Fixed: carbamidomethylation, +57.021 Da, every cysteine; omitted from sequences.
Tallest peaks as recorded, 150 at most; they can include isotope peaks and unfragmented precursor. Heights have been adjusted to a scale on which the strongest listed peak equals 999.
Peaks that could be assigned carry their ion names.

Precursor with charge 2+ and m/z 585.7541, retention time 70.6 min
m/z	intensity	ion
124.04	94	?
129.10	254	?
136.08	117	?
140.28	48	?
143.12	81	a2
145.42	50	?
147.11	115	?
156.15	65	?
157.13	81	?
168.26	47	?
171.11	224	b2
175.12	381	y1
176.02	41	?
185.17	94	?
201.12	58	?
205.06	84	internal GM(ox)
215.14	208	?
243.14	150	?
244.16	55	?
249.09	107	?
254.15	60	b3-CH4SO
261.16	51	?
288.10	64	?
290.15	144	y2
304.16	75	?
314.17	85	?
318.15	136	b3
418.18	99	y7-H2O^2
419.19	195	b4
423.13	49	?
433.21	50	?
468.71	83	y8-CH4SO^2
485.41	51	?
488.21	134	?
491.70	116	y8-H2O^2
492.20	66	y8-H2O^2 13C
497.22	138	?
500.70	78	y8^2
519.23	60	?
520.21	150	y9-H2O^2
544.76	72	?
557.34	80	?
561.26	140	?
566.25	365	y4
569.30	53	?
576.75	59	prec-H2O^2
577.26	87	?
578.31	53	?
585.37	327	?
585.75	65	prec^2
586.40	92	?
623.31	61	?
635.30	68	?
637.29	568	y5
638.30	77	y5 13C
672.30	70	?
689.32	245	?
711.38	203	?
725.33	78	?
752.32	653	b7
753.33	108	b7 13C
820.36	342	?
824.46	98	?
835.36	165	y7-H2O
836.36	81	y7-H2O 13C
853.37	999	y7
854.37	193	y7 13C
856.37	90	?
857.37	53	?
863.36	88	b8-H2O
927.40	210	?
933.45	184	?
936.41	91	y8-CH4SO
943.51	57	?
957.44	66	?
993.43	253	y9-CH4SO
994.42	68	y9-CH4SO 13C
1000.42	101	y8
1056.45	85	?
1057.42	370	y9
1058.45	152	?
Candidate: LGM(ox)TDAFEDR
Estimated confidence: high, 99%
Alternatives: none close
Modified residues: oxidation on M3; Formula: C48H75N13O19S; Precursor mass error: -7.4 ppm; Cleavages seen: 9 of 9
Looks chimeric with: LAQQQAALLMQQEER (3+), giving 304.16 (y2), 433.21 (y3), 561.26 (y4), 689.32 (y5), 711.38 (b7), 820.36 (y6), 824.46 (b8)

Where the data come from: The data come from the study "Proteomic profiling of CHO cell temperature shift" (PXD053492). The biological material was derived from Cricetulus griseus. Sample conditions: strain: CHO-K1 (monoclonal antibody producing); material: cells; medium: SFM-II; treatment: 37 °C (no shift). enzyme=trypsin. Acquisition details: instrument Orbitrap Eclipse, fragmentation HCD.